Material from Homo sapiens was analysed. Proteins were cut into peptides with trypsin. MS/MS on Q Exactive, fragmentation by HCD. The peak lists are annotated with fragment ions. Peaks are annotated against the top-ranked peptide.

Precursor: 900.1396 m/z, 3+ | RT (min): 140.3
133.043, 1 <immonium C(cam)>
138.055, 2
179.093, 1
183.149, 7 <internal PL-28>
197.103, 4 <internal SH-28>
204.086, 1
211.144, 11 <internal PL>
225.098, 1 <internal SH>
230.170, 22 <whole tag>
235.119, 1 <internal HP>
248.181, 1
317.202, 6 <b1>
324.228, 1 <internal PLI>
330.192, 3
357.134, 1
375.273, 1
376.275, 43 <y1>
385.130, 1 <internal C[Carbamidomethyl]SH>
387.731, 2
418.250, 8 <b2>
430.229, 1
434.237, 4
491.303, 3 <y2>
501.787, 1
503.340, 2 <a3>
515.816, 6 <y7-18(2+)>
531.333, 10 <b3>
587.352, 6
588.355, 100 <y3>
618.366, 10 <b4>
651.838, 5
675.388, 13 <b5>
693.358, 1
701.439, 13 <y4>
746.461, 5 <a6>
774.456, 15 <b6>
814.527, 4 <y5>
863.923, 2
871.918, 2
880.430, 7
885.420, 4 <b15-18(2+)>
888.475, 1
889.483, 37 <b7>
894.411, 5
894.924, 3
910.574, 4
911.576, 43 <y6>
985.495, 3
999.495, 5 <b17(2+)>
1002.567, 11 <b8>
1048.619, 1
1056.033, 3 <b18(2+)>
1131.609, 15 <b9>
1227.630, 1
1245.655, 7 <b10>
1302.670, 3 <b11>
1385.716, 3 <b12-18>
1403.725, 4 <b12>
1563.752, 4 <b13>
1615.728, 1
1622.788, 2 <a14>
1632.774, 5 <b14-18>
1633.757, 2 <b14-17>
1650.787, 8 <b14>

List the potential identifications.
* [TMT6plex]-STLSGVDLENGTC[Carbamidomethyl]SHPLIPDK[TMT6plex]	0.99

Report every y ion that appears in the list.
y1, y2, y3, y4, y5 and y6.

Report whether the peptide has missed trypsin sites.
No.